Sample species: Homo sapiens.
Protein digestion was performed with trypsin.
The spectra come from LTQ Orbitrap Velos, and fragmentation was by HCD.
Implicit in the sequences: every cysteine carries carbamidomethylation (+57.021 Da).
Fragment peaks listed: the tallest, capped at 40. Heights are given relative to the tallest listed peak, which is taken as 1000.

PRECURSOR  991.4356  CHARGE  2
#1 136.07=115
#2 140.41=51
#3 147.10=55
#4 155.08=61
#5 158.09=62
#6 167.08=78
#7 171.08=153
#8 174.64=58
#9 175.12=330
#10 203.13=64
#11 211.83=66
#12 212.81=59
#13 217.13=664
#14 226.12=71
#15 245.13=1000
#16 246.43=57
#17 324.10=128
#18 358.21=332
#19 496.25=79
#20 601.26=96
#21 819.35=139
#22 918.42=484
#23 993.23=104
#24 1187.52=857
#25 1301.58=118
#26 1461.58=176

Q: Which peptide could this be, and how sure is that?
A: PFLYCNPGDVCYYASR
Certainty: 99%

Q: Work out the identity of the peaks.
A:
175.12: y1
496.25: y4
819.35: y6
918.42: y7
1187.52: y10
1301.58: y11
1461.58: y12
245.13: b2
358.21: b3
158.09: y1-NH3
217.13: a2
155.08: int. PG
324.10: int. YC
136.07: Imm-Y

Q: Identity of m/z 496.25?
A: That's y4 at m/z 496.25, in other words the last 4 residues (YASR), charge 1+.

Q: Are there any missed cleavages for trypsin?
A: None.

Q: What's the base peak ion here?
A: m/z 245.13 is labelled b2, which refers to the first 2 residues (PF), charge 1+.